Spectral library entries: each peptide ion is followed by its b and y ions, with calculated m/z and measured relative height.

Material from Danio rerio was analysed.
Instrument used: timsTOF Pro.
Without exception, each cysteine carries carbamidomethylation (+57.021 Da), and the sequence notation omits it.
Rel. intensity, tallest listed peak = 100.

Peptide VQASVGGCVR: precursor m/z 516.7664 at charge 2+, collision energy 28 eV
228.134 <13.8> <b2+>,
274.187 <17.0> <y2+>,
299.171 <9.3> <b3+>,
386.203 <5.6> <b4+>,
434.218 <2.9> <y3+>,
485.272 <10.1> <b5+>,
491.239 <18.3> <y4+>,
548.261 <100.0> <y5+>,
599.315 <2.7> <b7+>,
647.329 <29.0> <y6+>,
734.361 <44.4> <y7+>,
759.345 <5.3> <b8+>,
805.398 <48.1> <y8+>,
933.457 <5.9> <y9+>

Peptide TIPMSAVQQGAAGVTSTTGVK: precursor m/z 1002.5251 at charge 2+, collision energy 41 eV
303.203 <28.6> <y3+>,
404.250 <53.9> <y4+>,
443.232 <74.7> <b4+>,
505.298 <78.0> <y5+>,
530.264 <63.7> <b5+>,
592.330 <57.1> <y6+>,
601.301 <43.9> <b6+>,
693.378 <22.0> <y7+>,
700.370 <35.2> <b7+>,
792.446 <36.3> <y8+>,
828.428 <42.8> <b8+>,
849.468 <100.0> <y9+>,
920.505 <51.7> <y10+>,
956.487 <22.0> <b9+>,
991.542 <25.3> <y11+>,
1013.508 <39.6> <b10+>,
1048.563 <25.3> <y12+>,
1084.546 <9.9> <b11+>,
1155.583 <36.3> <b12+>,
1176.622 <28.6> <y13+>,
1304.680 <11.0> <y14+>,
1311.673 <11.0> <b14+>,
1403.749 <13.2> <y15+>

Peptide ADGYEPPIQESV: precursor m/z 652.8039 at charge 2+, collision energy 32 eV
244.093 <44.8> <b3+>,
334.161 <26.7> <y3+>,
407.156 <25.5> <b4+>,
462.219 <28.5> <y4+>,
536.199 <20.0> <b5+>,
633.251 <41.8> <b6+>,
672.356 <43.0> <y6+>,
730.304 <15.1> <b7+>,
769.409 <100.0> <y7+>,
843.388 <13.9> <b8+>,
898.452 <22.4> <y8+>,
971.447 <7.3> <b9+>,
1100.490 <13.9> <b10+>,
1187.521 <23.6> <b11+>

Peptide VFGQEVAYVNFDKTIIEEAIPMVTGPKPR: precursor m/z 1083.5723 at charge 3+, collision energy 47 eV
247.144 <100.0> <b2+>,
304.166 <54.6> <b3+>,
432.224 <59.3> <b4+>,
491.779 <66.3> <y9++>,
554.341 <52.3> <y5+>,
561.267 <81.4> <b5+>,
583.839 <59.3> <y11++>,
648.361 <30.2> <y12++>,
655.389 <51.2> <y6+>,
660.335 <22.1> <b6+>,
712.882 <34.9> <y13++>,
731.372 <10.5> <b7+>,
799.896 <25.6> <b14++>,
856.438 <29.1> <b15++>,
876.490 <41.9> <y16++>,
885.497 <55.8> <y8+>,
894.436 <27.9> <b8+>,
912.980 <44.2> <b16++>,
940.537 <80.2> <y17++>,
977.501 <46.5> <b17++>,
982.550 <25.6> <y9+>,
993.504 <62.8> <b9+>,
1042.023 <61.6> <b18++>,
1071.585 <39.5> <y19++>,
1077.541 <43.0> <b19++>,
1095.634 <44.2> <y10+>,
1107.547 <11.6> <b10+>,
1134.083 <20.9> <b20++>,
1166.671 <37.2> <y11+>,
1178.141 <39.5> <y21++>,
1259.672 <43.0> <y22++>,
1295.191 <93.0> <y23++>,
1295.714 <25.6> <y12+>,
1297.664 <11.6> <b23++>,
1344.725 <43.0> <y24++>,
1409.246 <33.7> <y25++>,
1501.786 <10.5> <y27++>

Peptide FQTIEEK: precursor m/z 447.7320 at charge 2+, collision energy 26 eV
276.134 <29.3> <b2+>,
276.155 <22.2> <y2+>,
377.182 <18.6> <b3+>,
405.198 <81.3> <y3+>,
518.282 <43.5> <y4+>,
619.309 <2.7> <b5+>,
619.330 <100.0> <y5+>,
747.388 <21.0> <y6+>,
748.351 <9.5> <b6+>

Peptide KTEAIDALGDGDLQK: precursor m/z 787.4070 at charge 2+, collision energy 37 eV
275.171 <66.7> <y2+>,
359.193 <53.3> <b3+>,
388.255 <100.0> <y3+>,
430.230 <44.4> <b4+>,
503.282 <16.7> <y4+>,
543.314 <48.9> <b5+>,
560.304 <42.2> <y5+>,
658.341 <11.1> <b6+>,
675.331 <41.1> <y6+>,
729.378 <22.2> <b7+>,
732.352 <44.4> <y7+>,
842.462 <23.3> <b8+>,
845.436 <83.3> <y8+>,
899.483 <10.0> <b9+>,
916.473 <10.0> <y9+>,
1014.510 <52.2> <b10+>,
1031.500 <77.8> <y10+>,
1215.622 <26.7> <y12+>,
1344.664 <48.9> <y13+>

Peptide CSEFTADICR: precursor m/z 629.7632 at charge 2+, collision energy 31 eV
248.070 <31.0> <b2+>,
335.150 <27.9> <y2+>,
377.113 <100.0> <b3+>,
448.234 <24.0> <y3+>,
524.181 <35.4> <b4+>,
563.261 <32.9> <y4+>,
625.229 <13.9> <b5+>,
634.298 <65.8> <y5+>,
696.266 <27.9> <b6+>,
735.345 <36.7> <y6+>,
811.293 <13.9> <b7+>,
882.414 <40.5> <y7+>,
924.377 <39.9> <b8+>,
1011.456 <23.4> <y8+>,
1098.488 <13.9> <y9+>

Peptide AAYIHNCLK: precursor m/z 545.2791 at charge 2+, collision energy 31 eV
260.197 <61.8> <y2+>,
306.145 <13.2> <b3+>,
420.228 <50.0> <y3+>,
534.270 <86.8> <y4+>,
670.331 <61.8> <b6+>,
671.329 <83.8> <y5+>,
784.413 <100.0> <y6+>,
830.361 <42.7> <b7+>,
947.477 <14.7> <y7+>,
1018.514 <70.6> <y8+>

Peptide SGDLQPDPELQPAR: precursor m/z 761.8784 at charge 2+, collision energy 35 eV
246.156 <20.6> <y2+>,
260.088 <52.4> <b3+>,
343.209 <38.1> <y3+>,
373.172 <92.9> <b4+>,
471.267 <29.4> <y4+>,
501.230 <59.5> <b5+>,
584.352 <28.6> <y5+>,
598.283 <7.1> <b6+>,
713.310 <8.7> <b7+>,
713.394 <16.7> <y6+>,
810.363 <34.1> <b8+>,
810.447 <79.3> <y7+>,
925.474 <9.5> <y8+>,
939.405 <7.9> <b9+>,
1022.527 <100.0> <y9+>,
1180.548 <17.5> <b11+>